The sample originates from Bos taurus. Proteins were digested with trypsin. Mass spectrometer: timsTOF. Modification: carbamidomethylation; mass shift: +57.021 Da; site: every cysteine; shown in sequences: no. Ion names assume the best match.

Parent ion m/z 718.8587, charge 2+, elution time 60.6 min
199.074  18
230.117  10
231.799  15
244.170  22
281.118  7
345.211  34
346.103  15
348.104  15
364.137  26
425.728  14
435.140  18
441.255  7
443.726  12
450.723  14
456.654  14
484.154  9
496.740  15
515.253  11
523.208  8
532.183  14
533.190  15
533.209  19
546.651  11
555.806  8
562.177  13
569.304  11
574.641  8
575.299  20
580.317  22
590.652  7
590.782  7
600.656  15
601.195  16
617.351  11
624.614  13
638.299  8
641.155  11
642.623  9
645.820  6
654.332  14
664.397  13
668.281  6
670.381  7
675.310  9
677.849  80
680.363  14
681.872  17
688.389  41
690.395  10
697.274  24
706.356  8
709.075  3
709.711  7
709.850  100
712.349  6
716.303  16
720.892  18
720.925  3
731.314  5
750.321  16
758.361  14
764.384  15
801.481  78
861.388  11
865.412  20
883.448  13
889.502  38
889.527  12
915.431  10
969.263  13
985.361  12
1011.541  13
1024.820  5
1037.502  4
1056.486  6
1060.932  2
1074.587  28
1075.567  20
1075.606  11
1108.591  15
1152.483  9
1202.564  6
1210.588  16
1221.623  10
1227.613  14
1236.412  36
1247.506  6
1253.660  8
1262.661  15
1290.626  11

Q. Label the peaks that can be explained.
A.
m/z 244.170: y2 +PK
m/z 345.211: y3 +T
m/z 575.299: y5 +TE
m/z 688.389: y6 +L
m/z 801.481: y7 +L
m/z 1074.587: y9 +WS
m/z 1221.623: y10 +M[+15.9949]
m/z 1290.626: b11
m/z 670.381: y6-H2O
m/z 645.820: y11-H2O++
m/z 199.074: b2-NH3
m/z 346.103: b3-NH3
m/z 532.183: b4-NH3
m/z 731.314: b6-H2O
m/z 709.850: precursor-H2O++

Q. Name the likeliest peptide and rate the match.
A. QSM[+15.9949]WSLLTETPK, high

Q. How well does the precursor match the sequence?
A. Theory gives m/z 718.8581; the error is then +0.8 ppm.

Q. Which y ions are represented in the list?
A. y2, y3, y5, y6, y7, y9 and y10.

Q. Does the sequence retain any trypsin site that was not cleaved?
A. None present.

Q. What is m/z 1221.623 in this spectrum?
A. mz=1221.623; ion=y10; description=the last 10 residues (MWSLLTETPK), charge 1+